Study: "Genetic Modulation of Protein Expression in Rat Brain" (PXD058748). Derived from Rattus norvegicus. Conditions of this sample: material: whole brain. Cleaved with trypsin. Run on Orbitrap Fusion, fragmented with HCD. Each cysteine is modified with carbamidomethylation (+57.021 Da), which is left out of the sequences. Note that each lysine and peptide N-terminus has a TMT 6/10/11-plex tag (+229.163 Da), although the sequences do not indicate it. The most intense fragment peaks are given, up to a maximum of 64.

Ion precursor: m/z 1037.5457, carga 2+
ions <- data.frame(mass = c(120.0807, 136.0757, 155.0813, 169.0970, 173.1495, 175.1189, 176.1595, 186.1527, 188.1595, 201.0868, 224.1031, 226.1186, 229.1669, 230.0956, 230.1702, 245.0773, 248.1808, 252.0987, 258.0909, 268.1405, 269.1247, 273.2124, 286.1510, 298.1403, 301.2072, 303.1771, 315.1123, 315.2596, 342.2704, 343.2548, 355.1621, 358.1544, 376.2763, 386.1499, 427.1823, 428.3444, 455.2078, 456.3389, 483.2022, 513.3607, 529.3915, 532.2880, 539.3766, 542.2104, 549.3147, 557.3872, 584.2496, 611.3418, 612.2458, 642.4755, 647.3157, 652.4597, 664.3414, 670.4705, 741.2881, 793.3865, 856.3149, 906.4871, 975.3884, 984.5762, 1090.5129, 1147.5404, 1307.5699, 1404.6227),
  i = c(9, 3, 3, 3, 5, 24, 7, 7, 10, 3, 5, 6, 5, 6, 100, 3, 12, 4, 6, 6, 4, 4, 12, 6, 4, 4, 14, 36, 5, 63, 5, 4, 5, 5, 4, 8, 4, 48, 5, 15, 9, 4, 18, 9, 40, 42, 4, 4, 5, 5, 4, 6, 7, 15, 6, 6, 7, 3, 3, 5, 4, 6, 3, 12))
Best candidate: LLTLPCGPAEEDFVQR
Est. probability: 99%
Elemental formula: C89[13C]4H149N22[15N]O28S
Theoretical neutral mass: 2073.0768 Da
Matched intensity: 81%
Backbone bonds with an ion: 12 of 15
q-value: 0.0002
Protein match: Small ribosomal subunit protein uS9m (Mrps9, A6INQ7)
Protein positions: 222-237
Species: Rattus norvegicus
Marked peaks: imm. F = 120.0807, int GP = 155.0813, int PA = 169.0970, y1+ = 175.1189, int AE = 201.0868, int GPA = 226.1186, int PC-CO = 230.0956, intact tag = 230.1702, int ED = 245.0773, int PC = 258.0909, y2-NH3+ = 286.1510, int PAE = 298.1403, y2+ = 303.1771, int PCG = 315.1123, a1+ = 315.2596, b1+ = 343.2548, int GPAE = 355.1621, int CGPA = 386.1499, int PAEE = 427.1823, a2+ = 428.3444, b2+ = 456.3389, int PCGPA = 483.2022, a3+ = 529.3915, y4-NH3+ = 532.2880, b3-H2O+ = 539.3766, int PAEED = 542.2104, y4+ = 549.3147, b3+ = 557.3872, int PCGPAE = 612.2458, a4+ = 642.4755, y5-NH3+ = 647.3157, b4-H2O+ = 652.4597, y5+ = 664.3414, b4+ = 670.4705, y6+ = 793.3865, b7+ = 984.5762, y9+ = 1090.5129, y10+ = 1147.5404, y11+ = 1307.5699, y12+ = 1404.6227